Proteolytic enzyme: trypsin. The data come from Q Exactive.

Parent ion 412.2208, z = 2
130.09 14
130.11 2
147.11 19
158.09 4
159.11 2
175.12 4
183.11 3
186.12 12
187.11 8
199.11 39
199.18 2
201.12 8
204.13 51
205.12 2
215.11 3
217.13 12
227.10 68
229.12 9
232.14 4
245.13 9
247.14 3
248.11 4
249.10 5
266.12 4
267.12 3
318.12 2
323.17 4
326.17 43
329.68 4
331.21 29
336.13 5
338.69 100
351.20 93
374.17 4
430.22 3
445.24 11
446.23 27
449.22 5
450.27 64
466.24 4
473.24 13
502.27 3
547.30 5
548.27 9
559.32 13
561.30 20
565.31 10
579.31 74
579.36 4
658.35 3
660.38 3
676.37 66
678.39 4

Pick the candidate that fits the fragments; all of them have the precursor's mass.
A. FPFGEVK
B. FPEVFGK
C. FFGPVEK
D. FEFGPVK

FPEVFGK, labeled B.

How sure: 99%
Annotated peaks: 130.09 -> y1-NH3 | 147.11 -> y1 | 186.12 -> y2-H2O | 187.11 -> y2-NH3 | 199.11 -> internal PE-CO | 201.12 -> internal EV-CO | 204.13 -> y2 | 217.13 -> a2 | 227.10 -> internal PE | 229.12 -> internal EV | 245.13 -> b2 | 247.14 -> internal VF | 326.17 -> internal PEV | 329.68 -> y6-H2O++ | 338.69 -> y6++ | 351.20 -> y3 | 374.17 -> b3 | 445.24 -> a4 | 450.27 -> y4 | 473.24 -> b4 | 561.30 -> y5-H2O | 579.31 -> y5 | 658.35 -> y6-H2O | 676.37 -> y6